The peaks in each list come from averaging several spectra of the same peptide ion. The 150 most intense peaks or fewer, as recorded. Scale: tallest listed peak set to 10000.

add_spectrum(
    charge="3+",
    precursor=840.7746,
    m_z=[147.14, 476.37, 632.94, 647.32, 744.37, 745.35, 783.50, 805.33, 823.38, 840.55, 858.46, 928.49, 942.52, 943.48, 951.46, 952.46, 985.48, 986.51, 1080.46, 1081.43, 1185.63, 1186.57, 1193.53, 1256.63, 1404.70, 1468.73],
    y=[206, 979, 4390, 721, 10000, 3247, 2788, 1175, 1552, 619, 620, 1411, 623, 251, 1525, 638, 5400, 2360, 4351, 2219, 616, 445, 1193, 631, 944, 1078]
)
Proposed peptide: [+42.0106]-GGETHLSVQELAASLGALPPEFVR
Estimated probability: 99%
PTMs: acetylation on the N-terminus; Calculated mass: 2519.3020 Da; Bond coverage: 11 of 23; Order taken from the database: G1-L6, S7-V8, S14-L15, A17-L18, P20-R24
Annotated peaks: y5 (647.32) | y6 +P (744.37) | y8 +AL (928.49) | y9 +G (985.48) | y11 +SL (1185.63) | y12 +A (1256.63) | y18(2+) (942.52) | b8 (823.38) | b9 +Q (951.46) | b9(2+) (476.37) | b10 +E (1080.46) | b11 +L (1193.53) | b12(2+) +A (632.94) | b8-H2O (805.33) | b14-H2O (1404.70) | y6 M+1 (745.35) | b9 M+1 (952.46) | y9 M+1 (986.51) | b10 M+1 (1081.43) | y11 M+1 (1186.57)

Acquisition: Sample from Zea mays. The peptide ions were fragmented by HCD. Expect fragment mass errors of up to 0.5 m/z.